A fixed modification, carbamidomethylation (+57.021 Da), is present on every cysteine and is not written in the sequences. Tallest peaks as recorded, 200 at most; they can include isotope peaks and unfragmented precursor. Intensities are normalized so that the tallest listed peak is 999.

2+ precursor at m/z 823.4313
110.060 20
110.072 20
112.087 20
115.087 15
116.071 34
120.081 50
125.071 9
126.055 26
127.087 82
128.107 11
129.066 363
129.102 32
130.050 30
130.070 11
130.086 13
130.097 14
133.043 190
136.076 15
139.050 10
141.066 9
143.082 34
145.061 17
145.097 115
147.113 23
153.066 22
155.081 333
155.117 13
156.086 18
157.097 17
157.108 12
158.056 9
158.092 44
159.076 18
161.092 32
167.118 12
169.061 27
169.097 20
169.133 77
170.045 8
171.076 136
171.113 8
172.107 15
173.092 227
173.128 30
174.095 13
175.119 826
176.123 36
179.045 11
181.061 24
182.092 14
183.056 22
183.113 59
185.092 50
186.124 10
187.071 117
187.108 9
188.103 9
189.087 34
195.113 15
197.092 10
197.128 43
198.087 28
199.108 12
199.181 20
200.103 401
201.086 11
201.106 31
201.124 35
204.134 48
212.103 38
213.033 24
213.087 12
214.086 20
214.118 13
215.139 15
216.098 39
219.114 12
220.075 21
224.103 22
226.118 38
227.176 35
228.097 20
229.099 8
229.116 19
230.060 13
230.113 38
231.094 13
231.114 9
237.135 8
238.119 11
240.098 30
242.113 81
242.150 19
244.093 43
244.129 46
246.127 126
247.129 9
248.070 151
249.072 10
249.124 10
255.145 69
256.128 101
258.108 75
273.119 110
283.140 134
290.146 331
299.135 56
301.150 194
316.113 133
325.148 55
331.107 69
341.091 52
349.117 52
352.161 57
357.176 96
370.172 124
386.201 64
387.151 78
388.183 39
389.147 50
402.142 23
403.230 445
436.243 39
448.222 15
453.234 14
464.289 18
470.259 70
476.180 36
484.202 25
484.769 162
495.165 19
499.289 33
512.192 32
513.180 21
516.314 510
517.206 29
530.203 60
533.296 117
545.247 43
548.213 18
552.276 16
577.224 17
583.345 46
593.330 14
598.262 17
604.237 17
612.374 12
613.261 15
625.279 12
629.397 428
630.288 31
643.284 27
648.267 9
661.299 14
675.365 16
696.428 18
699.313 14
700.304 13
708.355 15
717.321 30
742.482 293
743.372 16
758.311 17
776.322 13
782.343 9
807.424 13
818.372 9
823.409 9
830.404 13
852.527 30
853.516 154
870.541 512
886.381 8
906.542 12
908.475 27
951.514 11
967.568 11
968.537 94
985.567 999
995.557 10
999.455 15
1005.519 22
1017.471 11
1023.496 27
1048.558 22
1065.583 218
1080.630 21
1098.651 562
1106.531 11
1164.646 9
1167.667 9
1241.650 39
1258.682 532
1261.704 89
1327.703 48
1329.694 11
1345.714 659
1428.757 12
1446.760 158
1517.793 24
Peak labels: 112.087 is Imm-R-NH3 | 115.087 is int(AA-CO) | 129.066 is b2 | 130.070 is b2 isotope | 133.043 is Imm-C(cam) | 143.082 is int(AA) | 145.097 is int(AT-CO) | 155.081 is int(AT-H2O) | 156.086 is int(AT-H2O) isotope | 157.108 is y1-H2O | 158.092 is y1-NH3 | 161.092 is int(TS-CO) | 171.076 is int(TS-H2O) | 172.107 is a3 | 173.092 is int(AT) | 174.095 is int(AT) isotope | 175.119 is y1 | 176.123 is y1 isotope | 182.092 is b3-H2O | 189.087 is int(TS) | 199.181 is int(LL-CO) | 200.103 is b3 | 201.106 is b3 isotope | 201.124 is int(ID-CO) | 216.098 is int(DQ-CO) | 220.075 is int(SC-CO) | 226.118 is int(AAT-H2O) | 227.176 is int(LL) | 229.116 is int(ID) | 230.060 is int(SC-H2O) | 242.150 is int(QL) | 244.093 is int(DQ) | 244.129 is int(AAT) | 248.070 is int(SC) | 249.072 is int(SC) isotope | 273.119 is y2-NH3 | 283.140 is b4-H2O | 290.146 is y2 | 301.150 is b4 | 331.107 is int(TSC-H2O) | 349.117 is int(TSC) | 357.176 is int(IDQ) | 370.172 is b5-H2O | 386.201 is y3-NH3 | 388.183 is b5 | 389.147 is int(CID) | 403.230 is y3 | 470.259 is int(IDQL) | 476.180 is int(SCID) | 484.769 is y8-NH3^2+ | 499.289 is y4-NH3 | 516.314 is y4 | 517.206 is int(CIDQ) | 530.203 is b6-H2O | 548.213 is b6 | 612.374 is y5-NH3 | 629.397 is y5 | 643.284 is b7-H2O | 661.299 is b7 | 742.482 is y6 | 758.311 is b8-H2O | 776.322 is b8 | 852.527 is y7-H2O | 853.516 is y7-NH3 | 870.541 is y7 | 968.537 is y8-NH3 | 985.567 is y8 | 999.455 is b10-H2O | 1017.471 is b10 | 1098.651 is y9 | 1241.650 is y10-NH3 | 1258.682 is y10 | 1327.703 is y11-H2O | 1345.714 is y11 | 1428.757 is y12-H2O | 1446.760 is y12 | 1517.793 is y13
Proposed peptide: GAATSCIDQLLLLDR
Estimated probability: 99%
Modified residues: only the fixed ones
Monoisotopic mass: 1644.8505 Da
Explained intensity: 75%
Bond coverage: 13 of 14
Measured neutral mass: 1644.848 Da
Order not shown by the fragments: G1-A2

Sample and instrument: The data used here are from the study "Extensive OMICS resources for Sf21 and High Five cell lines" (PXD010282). Species listed for the study: Spodoptera frugiperda and Trichoplusia ni. The sample: strain: Sf21; material: cells; extract: tryptic peptides, high pH reversed-phase prefractionated; method: MaxQuant Andromeda peak list, HCD FTMS. The digest was prepared with trypsin. Fragment peaks have been charge-reduced to 1+ wherever their charge could be determined.